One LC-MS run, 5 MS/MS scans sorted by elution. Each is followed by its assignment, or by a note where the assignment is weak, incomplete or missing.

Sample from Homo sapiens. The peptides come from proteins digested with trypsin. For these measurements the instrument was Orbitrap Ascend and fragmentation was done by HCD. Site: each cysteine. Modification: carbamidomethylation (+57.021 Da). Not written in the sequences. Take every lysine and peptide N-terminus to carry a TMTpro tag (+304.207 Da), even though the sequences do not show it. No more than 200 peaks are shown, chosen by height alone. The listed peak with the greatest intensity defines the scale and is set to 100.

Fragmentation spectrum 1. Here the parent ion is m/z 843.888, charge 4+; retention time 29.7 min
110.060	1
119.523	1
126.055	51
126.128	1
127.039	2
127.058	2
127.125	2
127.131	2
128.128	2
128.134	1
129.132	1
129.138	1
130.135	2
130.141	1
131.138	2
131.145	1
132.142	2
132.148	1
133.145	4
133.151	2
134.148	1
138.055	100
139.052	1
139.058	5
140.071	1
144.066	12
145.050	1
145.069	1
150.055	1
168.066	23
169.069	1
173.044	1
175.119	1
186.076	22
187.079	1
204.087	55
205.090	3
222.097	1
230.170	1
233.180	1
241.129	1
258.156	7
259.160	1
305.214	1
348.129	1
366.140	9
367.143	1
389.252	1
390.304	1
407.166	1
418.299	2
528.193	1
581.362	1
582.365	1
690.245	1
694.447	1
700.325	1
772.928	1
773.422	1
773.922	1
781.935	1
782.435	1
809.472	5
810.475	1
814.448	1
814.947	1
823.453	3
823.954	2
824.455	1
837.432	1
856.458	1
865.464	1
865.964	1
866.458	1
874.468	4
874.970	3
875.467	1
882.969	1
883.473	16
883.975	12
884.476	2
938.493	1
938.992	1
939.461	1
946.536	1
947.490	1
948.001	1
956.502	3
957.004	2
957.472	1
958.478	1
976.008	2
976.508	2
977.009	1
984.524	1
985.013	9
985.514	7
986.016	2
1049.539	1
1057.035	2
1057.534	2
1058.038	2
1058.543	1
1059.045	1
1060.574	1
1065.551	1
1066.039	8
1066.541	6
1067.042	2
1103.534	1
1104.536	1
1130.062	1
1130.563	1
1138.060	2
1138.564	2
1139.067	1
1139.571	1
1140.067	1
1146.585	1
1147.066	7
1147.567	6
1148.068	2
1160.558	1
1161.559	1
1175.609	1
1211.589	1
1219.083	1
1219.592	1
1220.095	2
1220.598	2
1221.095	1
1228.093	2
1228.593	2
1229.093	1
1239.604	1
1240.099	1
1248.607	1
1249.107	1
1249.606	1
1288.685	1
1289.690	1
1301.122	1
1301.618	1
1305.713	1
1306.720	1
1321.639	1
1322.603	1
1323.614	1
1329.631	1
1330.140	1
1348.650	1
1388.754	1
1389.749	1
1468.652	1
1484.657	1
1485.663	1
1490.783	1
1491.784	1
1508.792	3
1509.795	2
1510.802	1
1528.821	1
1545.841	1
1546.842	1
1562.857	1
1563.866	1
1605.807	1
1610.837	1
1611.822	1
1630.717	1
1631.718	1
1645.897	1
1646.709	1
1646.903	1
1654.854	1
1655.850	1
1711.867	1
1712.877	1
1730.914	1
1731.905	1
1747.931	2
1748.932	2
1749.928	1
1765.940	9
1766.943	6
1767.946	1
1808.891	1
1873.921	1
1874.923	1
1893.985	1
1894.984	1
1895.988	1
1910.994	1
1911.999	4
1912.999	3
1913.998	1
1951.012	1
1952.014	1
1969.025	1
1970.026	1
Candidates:
1. LYLDHNN[+1809.6661]LTR: 0.90
Chemical formula: C133[13C]7H227N23[15N]2O69
Calculated mass: 3371.5198 Da
Bonds covered: 3 of 9
Taxon: Homo sapiens
Neutral mass: 3371.523 Da
Fragment annotation:
| m/z | ion |
|---|---|
| 126.128 | reporter ion |
| 127.125 | reporter ion |
| 127.131 | reporter ion |
| 128.128 | reporter ion |
| 128.134 | reporter ion |
| 129.132 | reporter ion |
| 129.138 | reporter ion |
| 130.135 | reporter ion |
| 130.141 | reporter ion |
| 131.138 | reporter ion |
| 131.145 | reporter ion |
| 132.142 | reporter ion |
| 132.148 | reporter ion |
| 133.145 | reporter ion |
| 133.151 | reporter ion |
| 134.148 | reporter ion |
| 138.055 | oxonium HexNAc fragment |
| 139.058 | oxonium HexNAc fragment isotope |
| 144.066 | oxonium HexNAc fragment |
| 145.069 | oxonium HexNAc fragment isotope |
| 168.066 | oxonium HexNAc-2H2O |
| 169.069 | oxonium HexNAc-2H2O isotope |
| 186.076 | oxonium HexNAc-H2O |
| 187.079 | oxonium HexNAc-H2O isotope |
| 204.087 | oxonium HexNAc |
| 205.090 | oxonium HexNAc isotope |
| 258.156 | y2-H2O |
| 259.160 | y2-H2O isotope |
| 305.214 | whole tag |
| 366.140 | oxonium HexHexNAc |
| 367.143 | oxonium HexHexNAc isotope |
| 418.299 | b1 |
| 581.362 | b2 |
| 582.365 | b2 isotope |
| 781.935 | Y0++ |
| 782.435 | Y0++ isotope |
| 809.472 | b4 |
| 810.475 | b4 isotope |
| 883.473 | Y1++ |
| 883.975 | Y1++ isotope |
| 884.476 | Y1++ 2nd isotope |
| 956.502 | Y1+Fuc++ |
| 957.004 | Y1+Fuc++ isotope |
| 985.013 | Y2++ |
| 985.514 | Y2++ isotope |
| 986.016 | Y2++ 2nd isotope |
| 1066.039 | Y3++ |
| 1066.541 | Y3++ isotope |
| 1067.042 | Y3++ 2nd isotope |
| 1147.066 | Y4++ |
| 1147.567 | Y4++ isotope |
| 1148.068 | Y4++ 2nd isotope |
| 1228.093 | Y5++ |
| 1228.593 | Y5++ isotope |
| 1229.093 | Y5++ 2nd isotope |
| 1562.857 | Y0 |
| 1563.866 | Y0 isotope |
| 1765.940 | Y1 |
| 1766.943 | Y1 isotope |
| 1767.946 | Y1 2nd isotope |
| 1911.999 | Y1+Fuc |
| 1912.999 | Y1+Fuc isotope |
| 1913.998 | Y1+Fuc 2nd isotope |

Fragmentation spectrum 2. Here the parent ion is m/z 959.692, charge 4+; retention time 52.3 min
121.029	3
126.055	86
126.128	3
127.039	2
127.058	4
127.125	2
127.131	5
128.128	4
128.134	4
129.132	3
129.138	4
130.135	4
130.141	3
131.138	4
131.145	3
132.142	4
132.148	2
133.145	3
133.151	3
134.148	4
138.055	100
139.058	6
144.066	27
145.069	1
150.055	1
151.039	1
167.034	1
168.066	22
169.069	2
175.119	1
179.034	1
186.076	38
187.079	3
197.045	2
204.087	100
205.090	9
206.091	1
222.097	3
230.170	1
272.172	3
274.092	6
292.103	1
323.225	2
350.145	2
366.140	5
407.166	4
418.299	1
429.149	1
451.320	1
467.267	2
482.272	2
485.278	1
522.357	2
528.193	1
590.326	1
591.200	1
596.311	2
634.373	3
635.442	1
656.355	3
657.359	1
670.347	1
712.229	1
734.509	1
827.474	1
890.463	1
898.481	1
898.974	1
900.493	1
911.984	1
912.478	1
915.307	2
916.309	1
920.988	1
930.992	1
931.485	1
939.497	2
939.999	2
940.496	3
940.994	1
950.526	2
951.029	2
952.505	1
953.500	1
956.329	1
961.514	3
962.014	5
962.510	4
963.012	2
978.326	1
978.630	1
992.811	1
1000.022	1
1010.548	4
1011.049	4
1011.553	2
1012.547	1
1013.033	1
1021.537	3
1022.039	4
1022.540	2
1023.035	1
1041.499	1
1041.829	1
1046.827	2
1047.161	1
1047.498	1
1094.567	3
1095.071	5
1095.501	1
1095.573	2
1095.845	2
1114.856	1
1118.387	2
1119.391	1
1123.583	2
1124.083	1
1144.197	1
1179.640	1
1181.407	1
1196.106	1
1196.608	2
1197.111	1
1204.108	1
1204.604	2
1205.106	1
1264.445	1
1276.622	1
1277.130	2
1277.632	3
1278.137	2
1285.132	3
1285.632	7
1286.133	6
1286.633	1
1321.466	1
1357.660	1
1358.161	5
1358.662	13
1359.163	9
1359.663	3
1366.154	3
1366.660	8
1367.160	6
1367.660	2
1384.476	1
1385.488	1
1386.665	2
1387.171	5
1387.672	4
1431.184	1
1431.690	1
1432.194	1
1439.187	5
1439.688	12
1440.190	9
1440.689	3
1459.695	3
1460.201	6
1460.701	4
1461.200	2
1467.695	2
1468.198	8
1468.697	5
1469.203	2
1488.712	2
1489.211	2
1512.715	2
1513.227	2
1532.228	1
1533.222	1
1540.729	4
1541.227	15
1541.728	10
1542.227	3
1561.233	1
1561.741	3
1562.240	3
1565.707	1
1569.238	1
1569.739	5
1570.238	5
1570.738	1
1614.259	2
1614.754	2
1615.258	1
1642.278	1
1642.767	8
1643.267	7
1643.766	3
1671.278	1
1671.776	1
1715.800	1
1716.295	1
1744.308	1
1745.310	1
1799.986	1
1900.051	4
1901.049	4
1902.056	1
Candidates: not identified
Neutral mass: 3834.739 Da

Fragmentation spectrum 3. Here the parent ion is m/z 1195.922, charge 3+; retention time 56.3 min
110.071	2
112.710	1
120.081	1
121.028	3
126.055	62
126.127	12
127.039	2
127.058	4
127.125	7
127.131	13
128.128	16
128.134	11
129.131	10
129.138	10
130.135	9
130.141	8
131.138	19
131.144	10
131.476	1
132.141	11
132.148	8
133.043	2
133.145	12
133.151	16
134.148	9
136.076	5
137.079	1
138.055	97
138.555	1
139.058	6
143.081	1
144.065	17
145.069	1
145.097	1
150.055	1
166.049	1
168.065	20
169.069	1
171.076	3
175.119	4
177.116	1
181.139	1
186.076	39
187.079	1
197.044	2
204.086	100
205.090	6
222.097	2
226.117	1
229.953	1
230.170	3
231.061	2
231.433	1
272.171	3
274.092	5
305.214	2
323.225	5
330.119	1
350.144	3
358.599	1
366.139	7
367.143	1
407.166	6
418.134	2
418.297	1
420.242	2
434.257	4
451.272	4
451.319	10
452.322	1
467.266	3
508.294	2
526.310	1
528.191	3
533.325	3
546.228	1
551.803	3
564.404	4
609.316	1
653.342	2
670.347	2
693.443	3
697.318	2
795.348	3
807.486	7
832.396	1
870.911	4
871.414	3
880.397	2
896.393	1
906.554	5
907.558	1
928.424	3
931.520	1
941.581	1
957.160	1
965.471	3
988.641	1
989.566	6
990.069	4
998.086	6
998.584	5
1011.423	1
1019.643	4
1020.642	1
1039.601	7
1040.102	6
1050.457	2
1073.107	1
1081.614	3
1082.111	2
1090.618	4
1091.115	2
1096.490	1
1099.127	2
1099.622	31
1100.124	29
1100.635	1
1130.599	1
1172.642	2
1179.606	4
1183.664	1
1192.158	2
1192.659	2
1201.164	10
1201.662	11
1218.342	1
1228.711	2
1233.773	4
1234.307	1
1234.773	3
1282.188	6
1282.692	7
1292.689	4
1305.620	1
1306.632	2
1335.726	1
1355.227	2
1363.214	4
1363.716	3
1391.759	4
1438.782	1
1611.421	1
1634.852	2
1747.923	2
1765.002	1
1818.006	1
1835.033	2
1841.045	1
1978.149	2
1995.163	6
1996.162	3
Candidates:
1. EVNDTLLVNELK with an N-glycan of about 1591 Da, composition not settled: 0.90
Neutral mass: 3584.744 Da
Fragment annotation:
| m/z | ion |
|---|---|
| 126.127 | reporter ion |
| 127.125 | reporter ion |
| 127.131 | reporter ion |
| 128.128 | reporter ion |
| 128.134 | reporter ion |
| 129.131 | reporter ion |
| 129.138 | reporter ion |
| 130.135 | reporter ion |
| 130.141 | reporter ion |
| 131.138 | reporter ion |
| 131.144 | reporter ion |
| 132.141 | reporter ion |
| 132.148 | reporter ion |
| 133.145 | reporter ion |
| 133.151 | reporter ion |
| 134.148 | reporter ion |
| 138.055 | oxonium HexNAc fragment |
| 139.058 | oxonium HexNAc fragment isotope |
| 144.065 | oxonium HexNAc fragment |
| 145.069 | oxonium HexNAc fragment isotope |
| 168.065 | oxonium HexNAc-2H2O |
| 169.069 | oxonium HexNAc-2H2O isotope |
| 186.076 | oxonium HexNAc-H2O |
| 187.079 | oxonium HexNAc-H2O isotope |
| 204.086 | oxonium HexNAc |
| 205.090 | oxonium HexNAc isotope |
| 305.214 | whole tag |
| 366.139 | oxonium HexHexNAc |
| 367.143 | oxonium HexHexNAc isotope |
| 434.257 | b1 |
| 451.319 | y1 |
| 452.322 | y1 isotope |
| 528.191 | oxonium Hex2HexNAc |
| 533.325 | b2 |
| 564.404 | y2 |
| 693.443 | y3 |
| 807.486 | y4 |
| 906.554 | y5 |
| 907.558 | y5 isotope |
| 998.086 | Y0++ |
| 998.584 | Y0++ isotope |
| 1019.643 | y6 |
| 1020.642 | y6 isotope |
| 1099.622 | Y1++ |
| 1100.124 | Y1++ isotope |
| 1100.635 | Y1++ 2nd isotope |
| 1172.642 | Y1+Fuc++ |
| 1201.164 | Y2++ |
| 1201.662 | Y2++ isotope |
| 1233.773 | y8 |
| 1234.773 | y8 isotope |
| 1282.188 | Y3++ |
| 1282.692 | Y3++ isotope |
| 1363.214 | Y4++ |
| 1363.716 | Y4++ isotope |
| 1995.163 | Y0 |
| 1996.162 | Y0 isotope |

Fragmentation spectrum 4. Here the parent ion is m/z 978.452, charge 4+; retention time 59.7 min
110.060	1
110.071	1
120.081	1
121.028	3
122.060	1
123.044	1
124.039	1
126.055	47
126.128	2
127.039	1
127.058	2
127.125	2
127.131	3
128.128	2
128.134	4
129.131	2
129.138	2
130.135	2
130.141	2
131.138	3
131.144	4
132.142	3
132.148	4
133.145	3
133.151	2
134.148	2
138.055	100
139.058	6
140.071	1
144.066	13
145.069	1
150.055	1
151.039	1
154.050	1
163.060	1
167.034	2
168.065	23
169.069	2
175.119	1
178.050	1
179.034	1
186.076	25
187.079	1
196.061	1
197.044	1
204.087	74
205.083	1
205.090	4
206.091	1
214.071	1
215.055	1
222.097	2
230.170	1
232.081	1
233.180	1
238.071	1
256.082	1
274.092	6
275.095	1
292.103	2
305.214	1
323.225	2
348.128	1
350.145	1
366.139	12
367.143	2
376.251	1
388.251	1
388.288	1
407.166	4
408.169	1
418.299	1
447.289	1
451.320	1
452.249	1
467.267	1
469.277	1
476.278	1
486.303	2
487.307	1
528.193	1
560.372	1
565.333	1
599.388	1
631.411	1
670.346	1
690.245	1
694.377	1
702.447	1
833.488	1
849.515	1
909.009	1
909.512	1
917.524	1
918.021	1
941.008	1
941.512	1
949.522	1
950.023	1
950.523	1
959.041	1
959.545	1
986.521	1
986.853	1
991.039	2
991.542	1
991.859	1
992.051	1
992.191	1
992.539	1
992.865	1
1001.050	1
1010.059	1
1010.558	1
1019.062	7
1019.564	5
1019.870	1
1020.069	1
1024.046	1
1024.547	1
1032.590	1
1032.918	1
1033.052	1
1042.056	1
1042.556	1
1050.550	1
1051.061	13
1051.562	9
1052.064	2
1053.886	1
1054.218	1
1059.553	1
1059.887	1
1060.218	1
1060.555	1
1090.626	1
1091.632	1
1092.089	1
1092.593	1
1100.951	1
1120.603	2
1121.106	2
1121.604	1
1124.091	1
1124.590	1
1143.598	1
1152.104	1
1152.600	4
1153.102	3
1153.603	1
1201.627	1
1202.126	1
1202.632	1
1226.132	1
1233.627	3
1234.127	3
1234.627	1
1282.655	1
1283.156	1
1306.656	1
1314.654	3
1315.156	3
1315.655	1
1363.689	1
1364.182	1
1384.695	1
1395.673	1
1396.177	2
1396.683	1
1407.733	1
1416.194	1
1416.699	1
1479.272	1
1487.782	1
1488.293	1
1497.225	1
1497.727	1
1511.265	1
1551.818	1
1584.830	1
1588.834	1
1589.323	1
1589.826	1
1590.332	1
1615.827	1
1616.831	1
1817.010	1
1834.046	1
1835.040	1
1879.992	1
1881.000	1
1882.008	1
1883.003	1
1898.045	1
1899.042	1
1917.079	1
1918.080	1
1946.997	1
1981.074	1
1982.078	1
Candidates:
1. M[+15.9949]IENGSLSFLPTLR plus an N-glycan near 2013 Da; its composition is open: 0.90
Neutral mass: 3909.779 Da
Fragment annotation:
| m/z | ion |
|---|---|
| 126.128 | reporter ion |
| 127.125 | reporter ion |
| 127.131 | reporter ion |
| 128.128 | reporter ion |
| 128.134 | reporter ion |
| 129.131 | reporter ion |
| 129.138 | reporter ion |
| 130.135 | reporter ion |
| 130.141 | reporter ion |
| 131.138 | reporter ion |
| 131.144 | reporter ion |
| 132.142 | reporter ion |
| 132.148 | reporter ion |
| 133.145 | reporter ion |
| 133.151 | reporter ion |
| 134.148 | reporter ion |
| 138.055 | oxonium HexNAc fragment |
| 139.058 | oxonium HexNAc fragment isotope |
| 144.066 | oxonium HexNAc fragment |
| 145.069 | oxonium HexNAc fragment isotope |
| 168.065 | oxonium HexNAc-2H2O |
| 169.069 | oxonium HexNAc-2H2O isotope |
| 175.119 | y1 |
| 186.076 | oxonium HexNAc-H2O |
| 187.079 | oxonium HexNAc-H2O isotope |
| 204.087 | oxonium HexNAc |
| 205.090 | oxonium HexNAc isotope |
| 206.091 | oxonium HexNAc 2nd isotope |
| 305.214 | whole tag |
| 366.139 | oxonium HexHexNAc |
| 367.143 | oxonium HexHexNAc isotope |
| 486.303 | y4 |
| 487.307 | y4 isotope |
| 528.193 | oxonium Hex2HexNAc |
| 949.522 | Y0++ |
| 950.023 | Y0++ isotope |
| 950.523 | Y0++ 2nd isotope |
| 1051.061 | Y1++ |
| 1051.562 | Y1++ isotope |
| 1052.064 | Y1++ 2nd isotope |
| 1124.091 | Y1+Fuc++ |
| 1124.590 | a8 |
| 1152.600 | b8 |
| 1153.603 | b8 isotope |
| 1233.627 | Y3++ |
| 1234.127 | Y3++ isotope |
| 1234.627 | Y3++ 2nd isotope |
| 1282.655 | b9-NH3 |
| 1314.654 | Y4++ |
| 1315.156 | Y4++ isotope |
| 1315.655 | Y4++ 2nd isotope |

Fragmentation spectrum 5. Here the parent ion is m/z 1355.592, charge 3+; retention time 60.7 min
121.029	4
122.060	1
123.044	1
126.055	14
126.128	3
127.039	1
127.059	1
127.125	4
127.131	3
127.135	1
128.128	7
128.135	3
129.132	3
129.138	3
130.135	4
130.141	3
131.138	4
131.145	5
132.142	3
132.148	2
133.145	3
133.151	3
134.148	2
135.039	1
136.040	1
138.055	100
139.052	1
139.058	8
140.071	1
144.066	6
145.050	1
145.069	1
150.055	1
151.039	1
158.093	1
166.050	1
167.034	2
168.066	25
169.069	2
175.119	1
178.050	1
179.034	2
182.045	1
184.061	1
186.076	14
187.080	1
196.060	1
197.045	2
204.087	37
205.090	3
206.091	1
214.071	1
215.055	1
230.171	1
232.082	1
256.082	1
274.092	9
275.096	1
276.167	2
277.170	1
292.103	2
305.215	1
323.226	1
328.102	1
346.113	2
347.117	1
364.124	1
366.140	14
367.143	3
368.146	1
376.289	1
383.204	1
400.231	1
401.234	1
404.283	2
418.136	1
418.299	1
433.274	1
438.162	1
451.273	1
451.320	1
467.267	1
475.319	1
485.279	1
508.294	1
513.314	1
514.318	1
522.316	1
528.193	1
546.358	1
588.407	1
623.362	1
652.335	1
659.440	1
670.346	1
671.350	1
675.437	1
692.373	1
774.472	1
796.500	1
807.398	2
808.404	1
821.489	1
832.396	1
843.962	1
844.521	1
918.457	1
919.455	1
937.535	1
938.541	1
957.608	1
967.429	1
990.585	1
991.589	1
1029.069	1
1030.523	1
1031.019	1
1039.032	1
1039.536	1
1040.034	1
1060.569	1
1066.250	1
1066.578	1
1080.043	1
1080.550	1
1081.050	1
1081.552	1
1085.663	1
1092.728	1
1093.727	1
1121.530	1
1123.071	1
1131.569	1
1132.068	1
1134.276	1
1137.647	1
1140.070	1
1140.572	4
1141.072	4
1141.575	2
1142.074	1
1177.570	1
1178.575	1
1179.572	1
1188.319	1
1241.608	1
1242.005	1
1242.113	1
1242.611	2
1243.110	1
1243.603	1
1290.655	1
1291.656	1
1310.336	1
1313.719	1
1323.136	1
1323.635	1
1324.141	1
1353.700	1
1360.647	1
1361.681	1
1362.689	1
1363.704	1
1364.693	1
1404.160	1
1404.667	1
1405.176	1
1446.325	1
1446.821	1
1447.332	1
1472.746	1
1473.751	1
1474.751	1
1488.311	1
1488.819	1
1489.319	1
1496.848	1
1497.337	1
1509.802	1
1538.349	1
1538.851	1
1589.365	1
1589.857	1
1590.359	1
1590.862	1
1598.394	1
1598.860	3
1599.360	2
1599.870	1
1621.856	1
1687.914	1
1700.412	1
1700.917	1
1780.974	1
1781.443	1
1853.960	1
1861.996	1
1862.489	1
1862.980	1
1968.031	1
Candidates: no peptide assigned
Neutral mass: 4063.754 Da